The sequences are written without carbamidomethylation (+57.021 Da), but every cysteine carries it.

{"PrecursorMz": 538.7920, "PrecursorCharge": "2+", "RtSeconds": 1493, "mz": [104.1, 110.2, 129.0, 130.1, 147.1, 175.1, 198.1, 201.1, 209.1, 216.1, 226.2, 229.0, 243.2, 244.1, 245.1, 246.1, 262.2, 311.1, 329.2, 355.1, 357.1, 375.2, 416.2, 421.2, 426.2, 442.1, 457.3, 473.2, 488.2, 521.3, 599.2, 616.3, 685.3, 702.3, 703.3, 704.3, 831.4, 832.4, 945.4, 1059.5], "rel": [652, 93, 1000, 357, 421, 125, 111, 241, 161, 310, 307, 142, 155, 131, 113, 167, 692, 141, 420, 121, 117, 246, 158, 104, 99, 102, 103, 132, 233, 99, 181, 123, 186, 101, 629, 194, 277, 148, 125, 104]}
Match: MNKSQLIDK
Chance of being right: 99%
Other candidates: none
Elemental formula: C45H81N13O15S
Theoretical neutral mass: 1075.5696 Da
Mass error: -0.1 ppm
Intensity explained: 55%
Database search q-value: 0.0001
Precursor neutral mass: 1075.569 Da
Order not fixed by the main ion series: none
Annotated peaks: {"129.0": "y1-H2O", "262.2": "y2", "703.3": "y6", "147.1": "y1", "831.4": "y7", "375.2": "y3", "488.2": "y4", "704.3": "y6 13C", "685.3": "b6-NH3", "246.1": "b2", "416.2": "y7 2+", "832.4": "y7 13C", "229.0": "b2-NH3", "473.2": "y8 2+", "945.4": "y8", "616.3": "y5", "357.1": "b3-NH3", "702.3": "b6"}

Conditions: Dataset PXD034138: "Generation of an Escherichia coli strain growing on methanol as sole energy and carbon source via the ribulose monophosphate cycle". The specimen is from Escherichia coli. The digestion used trypsin. Instrument | Orbitrap Fusion Lumos. The fragment scans are low resolution (about ±0.5 m/z).